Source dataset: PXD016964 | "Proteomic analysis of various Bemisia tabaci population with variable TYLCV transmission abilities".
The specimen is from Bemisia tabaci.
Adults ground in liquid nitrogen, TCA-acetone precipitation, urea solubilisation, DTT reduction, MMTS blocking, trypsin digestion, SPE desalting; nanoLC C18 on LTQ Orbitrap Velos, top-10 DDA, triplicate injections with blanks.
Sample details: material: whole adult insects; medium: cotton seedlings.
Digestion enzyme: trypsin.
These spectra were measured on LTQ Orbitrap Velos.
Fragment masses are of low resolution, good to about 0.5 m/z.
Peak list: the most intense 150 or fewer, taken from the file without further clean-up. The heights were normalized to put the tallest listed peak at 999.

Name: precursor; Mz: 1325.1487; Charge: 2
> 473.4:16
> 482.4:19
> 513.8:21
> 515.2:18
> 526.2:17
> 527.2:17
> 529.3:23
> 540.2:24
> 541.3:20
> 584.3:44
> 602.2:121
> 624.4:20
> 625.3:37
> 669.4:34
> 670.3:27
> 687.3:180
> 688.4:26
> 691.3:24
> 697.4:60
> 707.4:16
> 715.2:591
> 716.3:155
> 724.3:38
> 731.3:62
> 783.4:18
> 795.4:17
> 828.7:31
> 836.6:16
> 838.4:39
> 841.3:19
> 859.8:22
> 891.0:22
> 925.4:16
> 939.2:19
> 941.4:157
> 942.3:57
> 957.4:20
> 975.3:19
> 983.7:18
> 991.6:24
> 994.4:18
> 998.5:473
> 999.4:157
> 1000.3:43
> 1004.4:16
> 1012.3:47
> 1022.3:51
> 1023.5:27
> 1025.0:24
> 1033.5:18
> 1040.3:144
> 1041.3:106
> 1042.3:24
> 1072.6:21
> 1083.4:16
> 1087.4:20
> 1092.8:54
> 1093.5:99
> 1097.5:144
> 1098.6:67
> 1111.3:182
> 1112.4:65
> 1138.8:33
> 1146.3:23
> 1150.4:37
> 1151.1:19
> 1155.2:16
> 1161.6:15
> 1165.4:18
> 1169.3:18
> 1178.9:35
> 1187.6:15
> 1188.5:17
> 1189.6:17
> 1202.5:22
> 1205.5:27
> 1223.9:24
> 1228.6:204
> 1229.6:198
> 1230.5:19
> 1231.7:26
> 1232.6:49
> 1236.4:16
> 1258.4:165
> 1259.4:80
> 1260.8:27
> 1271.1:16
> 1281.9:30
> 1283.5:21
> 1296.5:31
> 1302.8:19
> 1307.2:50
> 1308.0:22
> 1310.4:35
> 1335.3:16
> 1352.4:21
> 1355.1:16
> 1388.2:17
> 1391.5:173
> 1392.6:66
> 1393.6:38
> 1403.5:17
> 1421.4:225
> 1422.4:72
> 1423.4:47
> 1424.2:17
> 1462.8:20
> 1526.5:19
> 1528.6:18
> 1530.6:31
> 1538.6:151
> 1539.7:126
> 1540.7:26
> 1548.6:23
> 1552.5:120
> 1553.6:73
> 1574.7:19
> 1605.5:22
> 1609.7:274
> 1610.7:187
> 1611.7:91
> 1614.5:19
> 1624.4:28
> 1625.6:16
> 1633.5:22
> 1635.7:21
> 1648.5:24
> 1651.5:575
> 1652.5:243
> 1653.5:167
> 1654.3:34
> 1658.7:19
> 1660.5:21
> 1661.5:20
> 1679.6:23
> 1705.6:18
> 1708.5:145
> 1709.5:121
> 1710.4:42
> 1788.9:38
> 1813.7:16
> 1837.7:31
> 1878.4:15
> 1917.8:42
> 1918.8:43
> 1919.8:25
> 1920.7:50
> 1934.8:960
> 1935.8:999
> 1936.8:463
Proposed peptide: GEYDHLPEVAFYMVGPIEEVVQK, probability 0.99
Chemical formula: C122H181N27O37S
Theoretical neutral mass: 2648.2832 Da
Precursor mass error: -0.1 ppm
Backbone bonds with an ion: 13 of 22
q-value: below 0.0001
Neutral mass: 2648.283 Da
Annotated peaks:
- 1935.8: y17+ isotope
- 1934.8: y17+
- 715.2: b6+
- 1651.5: b14+
- 998.5: y9+
- 1609.7: y14+
- 1652.5: b14+ isotope
- 1421.4: b12+
- 1228.6: y11+
- 1229.6: y11+ isotope
- 1610.7: y14+ isotope
- 1111.3: b10+
- 687.3: y12-H2O++ or a6+
- 1391.5: y12+
- 1258.4: b11+
- 999.4: y9+ isotope
- 941.4: y8+
- 716.3: b6+ isotope
- 1538.6: y13+
- 1708.5: b15+
- 1097.5: y10+
- 1040.3: b9+
- 1539.7: y13+ isotope
- 1709.5: b15+ isotope
- 602.2: y5+
- 1552.5: b13+
- 1041.3: b9+ isotope
- 1093.5: b10-H2O+ or y19++
- 1259.4: b11+ isotope
- 1553.6: b13+ isotope
- 1422.4: b12+ isotope
- 1098.6: y10+ isotope
- 1392.6: y12+ isotope
- 1112.4: b10+ isotope
- 731.3: y6+
- 942.3: y8+ isotope
- 1022.3: b9-H2O+
- 1012.3: a9+
- 1917.8: y17-NH3+
- 1150.4: y20++
- 1837.7: y16+
- 1296.5: y22++
- 1023.5: b9-H2O+ isotope
- 1633.5: b14-H2O+